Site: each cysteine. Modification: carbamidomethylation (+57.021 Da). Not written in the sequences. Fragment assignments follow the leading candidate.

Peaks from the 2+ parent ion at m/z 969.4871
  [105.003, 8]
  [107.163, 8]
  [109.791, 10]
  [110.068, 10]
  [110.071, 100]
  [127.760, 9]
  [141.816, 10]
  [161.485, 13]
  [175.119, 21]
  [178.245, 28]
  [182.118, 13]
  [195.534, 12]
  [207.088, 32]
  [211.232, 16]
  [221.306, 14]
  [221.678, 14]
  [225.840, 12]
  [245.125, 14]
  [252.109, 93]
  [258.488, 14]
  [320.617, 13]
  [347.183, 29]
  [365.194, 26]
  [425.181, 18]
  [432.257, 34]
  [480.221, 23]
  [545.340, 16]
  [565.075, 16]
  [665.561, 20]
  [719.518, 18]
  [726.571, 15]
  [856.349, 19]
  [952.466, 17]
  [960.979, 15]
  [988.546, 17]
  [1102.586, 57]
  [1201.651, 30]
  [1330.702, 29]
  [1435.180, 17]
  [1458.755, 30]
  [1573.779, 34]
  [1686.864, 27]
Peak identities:
| m/z | ion |
|---|---|
| 110.071 | immonium H |
| 252.109 | b(2) |
| 1102.586 | y(10) |
| 432.257 | y(4) |
| 1573.779 | y(14) |
| 1201.651 | y(11) |
| 1458.755 | y(13) |
| 1330.702 | y(12) |
| 347.183 | b(3)-H2O |
| 1686.864 | y(15) |
| 365.194 | b(3) |
| 480.221 | b(4) |
| 175.119 | y(1) |
| 988.546 | y(9) |
| 545.340 | y(5) |
| 960.979 | prec-NH3++ |
| 245.125 | y(2)-NH3 |
Match: HNLDQEVNNESLIGLSR
Confidence in the match: 99%
Mods: none; Mass error: -0.3 ppm; Matched intensity: 61%; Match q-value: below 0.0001; Precursor neutral mass: 1936.960 Da

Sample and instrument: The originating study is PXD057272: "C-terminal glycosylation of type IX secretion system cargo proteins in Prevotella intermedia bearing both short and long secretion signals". organism=Prevotella intermedia ATCC 25611 = DSM 20706. The sample: strain: ATCC 25611; medium: brain-heart infusion and tryptic soy broth with hemin, vitamin K and cysteine; time: 24 h growth. Enzyme used for proteolysis: trypsin. MS used: Orbitrap Fusion Lumos.